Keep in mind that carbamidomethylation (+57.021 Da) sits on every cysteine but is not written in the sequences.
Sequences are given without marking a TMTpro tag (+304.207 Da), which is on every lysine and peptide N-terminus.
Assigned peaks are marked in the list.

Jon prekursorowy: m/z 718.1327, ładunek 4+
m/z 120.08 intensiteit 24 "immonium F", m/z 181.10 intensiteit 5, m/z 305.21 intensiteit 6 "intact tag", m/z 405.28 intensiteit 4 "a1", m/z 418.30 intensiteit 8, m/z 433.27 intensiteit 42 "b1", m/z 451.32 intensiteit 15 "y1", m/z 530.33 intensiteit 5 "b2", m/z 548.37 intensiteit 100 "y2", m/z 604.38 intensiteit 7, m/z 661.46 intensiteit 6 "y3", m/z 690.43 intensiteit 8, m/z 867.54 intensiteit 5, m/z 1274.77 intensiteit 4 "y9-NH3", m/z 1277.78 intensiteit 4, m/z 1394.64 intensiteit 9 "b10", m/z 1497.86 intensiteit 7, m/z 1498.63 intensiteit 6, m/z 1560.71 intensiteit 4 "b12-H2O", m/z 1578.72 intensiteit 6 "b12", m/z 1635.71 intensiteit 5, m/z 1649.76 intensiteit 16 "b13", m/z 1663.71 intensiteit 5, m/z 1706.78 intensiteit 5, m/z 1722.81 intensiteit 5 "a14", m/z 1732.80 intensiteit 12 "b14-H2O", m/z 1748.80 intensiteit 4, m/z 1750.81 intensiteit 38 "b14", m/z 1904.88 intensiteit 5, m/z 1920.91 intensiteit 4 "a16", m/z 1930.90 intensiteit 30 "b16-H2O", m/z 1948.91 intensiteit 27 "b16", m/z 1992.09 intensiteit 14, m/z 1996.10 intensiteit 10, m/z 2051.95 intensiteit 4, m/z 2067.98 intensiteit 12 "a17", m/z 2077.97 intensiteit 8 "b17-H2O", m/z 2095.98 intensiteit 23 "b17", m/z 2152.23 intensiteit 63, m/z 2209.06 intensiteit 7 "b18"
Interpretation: QPPPDSSEETPSATPTFIIPK + a sodium ion in place of a proton (+21.982 Da) (site open)
Match confidence: very likely
Source protein: Serine/threonine-protein phosphatase 2A activator (Ptpa, A0ABK0L0P6)

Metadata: The sample was obtained from Rattus norvegicus. Conditions of this sample: material: hippocampus; time: aged (70 weeks old at start); tmt mix: ethanol gavage and water gavage rats; fraction: 1. Cleaved with trypsin. Recorded on Q Exactive HF.